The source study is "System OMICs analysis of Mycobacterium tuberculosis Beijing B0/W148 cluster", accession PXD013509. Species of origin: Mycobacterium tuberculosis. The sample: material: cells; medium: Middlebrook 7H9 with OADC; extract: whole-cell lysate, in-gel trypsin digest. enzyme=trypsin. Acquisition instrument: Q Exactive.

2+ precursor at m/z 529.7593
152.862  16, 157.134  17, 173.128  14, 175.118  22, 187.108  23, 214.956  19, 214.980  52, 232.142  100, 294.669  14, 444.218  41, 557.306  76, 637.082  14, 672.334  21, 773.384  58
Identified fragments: 175.118 [y1 +R], 232.142 [y2 +G], 444.218 [y4 +PD], 557.306 [y5 +L], 672.334 [y6 +D], 773.384 [y7 +T]
Proposed sequence: DGITDLPDGR [99%]
Mods: none
Chemical formula: C43H71N13O18
Calculated monoisotopic mass: 1057.5040 Da
Explained intensity: 65%
Backbone bonds with an ion: 6 of 9
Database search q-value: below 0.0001
Measured neutral mass: 1057.504 Da
Residues whose order the peaks leave open: D1-I3, P7-D8